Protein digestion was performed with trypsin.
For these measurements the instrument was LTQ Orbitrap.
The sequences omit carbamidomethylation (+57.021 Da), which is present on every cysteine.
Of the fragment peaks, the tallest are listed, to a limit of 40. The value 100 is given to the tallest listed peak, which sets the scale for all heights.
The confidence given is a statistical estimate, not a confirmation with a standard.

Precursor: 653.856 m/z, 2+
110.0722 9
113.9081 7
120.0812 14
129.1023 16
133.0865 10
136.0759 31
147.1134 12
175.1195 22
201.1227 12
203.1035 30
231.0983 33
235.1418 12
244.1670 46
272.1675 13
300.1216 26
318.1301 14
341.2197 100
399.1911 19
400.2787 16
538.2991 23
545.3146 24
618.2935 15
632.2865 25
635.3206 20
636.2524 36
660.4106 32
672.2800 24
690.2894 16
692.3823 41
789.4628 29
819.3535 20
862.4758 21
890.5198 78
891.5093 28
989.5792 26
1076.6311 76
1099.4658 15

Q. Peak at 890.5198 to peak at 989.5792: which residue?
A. Gap 99.0594: valine (V), residue mass 99.0684.

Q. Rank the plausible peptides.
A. TESVTEFLKPR (confidence 99%)

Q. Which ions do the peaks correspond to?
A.
y7	890.5198
b2	231.0983
a2	203.1035
y6	789.4628
b3-H2O	300.1216
y8	989.5792
y1	175.1195
b4-H2O	399.1911
immonium F	120.0812
b3	318.1301
internal VT	201.1227

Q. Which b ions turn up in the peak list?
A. b2 and b3.